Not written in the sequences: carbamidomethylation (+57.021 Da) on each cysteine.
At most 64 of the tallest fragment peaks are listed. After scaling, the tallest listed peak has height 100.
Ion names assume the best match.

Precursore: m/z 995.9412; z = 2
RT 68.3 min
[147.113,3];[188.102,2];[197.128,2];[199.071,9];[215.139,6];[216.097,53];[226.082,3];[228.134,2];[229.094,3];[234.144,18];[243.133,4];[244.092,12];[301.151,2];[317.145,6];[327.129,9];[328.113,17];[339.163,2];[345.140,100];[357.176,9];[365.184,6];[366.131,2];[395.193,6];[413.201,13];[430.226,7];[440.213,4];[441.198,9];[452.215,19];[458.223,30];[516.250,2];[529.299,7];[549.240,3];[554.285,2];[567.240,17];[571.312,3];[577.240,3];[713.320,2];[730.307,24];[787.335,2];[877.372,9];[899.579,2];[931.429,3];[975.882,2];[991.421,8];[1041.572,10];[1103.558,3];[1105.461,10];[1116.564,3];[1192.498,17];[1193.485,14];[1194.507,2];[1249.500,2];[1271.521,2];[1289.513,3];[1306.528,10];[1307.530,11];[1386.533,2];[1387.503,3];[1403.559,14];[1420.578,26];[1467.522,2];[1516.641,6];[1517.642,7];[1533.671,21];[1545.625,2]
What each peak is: 147.11 (y1) | 188.10 (a2) | 199.07 (b2-NH3) | 215.14 (internal EI-CO) | 216.10 (b2) | 226.08 (internal NE-H2O) | 228.13 (internal IN) | 229.09 (internal NN) | 234.14 (y2) | 243.13 (internal EI) | 244.09 (internal NE) | 317.15 (a3) | 327.13 (b3-H2O) | 328.11 (b3-NH3) | 339.16 (internal NEI-H2O) | 345.14 (b3) | 357.18 (internal NEI) | 365.18 (y3) | 366.13 (internal YDS) | 430.23 (a4) | 440.21 (b4-H2O) | 441.20 (b4-NH3) | 452.22 (y4) | 458.22 (b4) | 549.24 (y5-H2O) | 554.29 (b5-NH3) | 567.24 (y5) | 571.31 (b5) | 730.31 (y6) | 877.37 (y7) | 991.42 (y8) | 1105.46 (y9) | 1192.50 (y10) | 1289.51 (y11-NH3) | 1306.53 (y11) | 1307.53 (y11 M+1) | 1403.56 (y12-NH3) | 1420.58 (y12) | 1516.64 (y13-NH3) | 1517.64 (y13-NH3 M+1) | 1533.67 (y13)
Proposed sequence: TNEIINNSNNFYDSMSK
Confidence: almost certain
PTMs: none | Theoretical neutral mass: 1989.8738 Da | Precursor error: -3.0 ppm | Intensity explained: 85% | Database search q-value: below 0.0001 | Taxon: Saccharomyces cerevisiae

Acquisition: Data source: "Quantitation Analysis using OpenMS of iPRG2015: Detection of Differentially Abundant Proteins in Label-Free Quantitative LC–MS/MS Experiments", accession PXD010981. Sample from Saccharomyces cerevisiae. The sample: strain: S288c (ATCC 204508); material: tryptic digest of whole cells with spiked-in protein digests; spike-in mixture: sample 1. enzyme=trypsin. Spectra were recorded on Q Exactive using HCD fragmentation.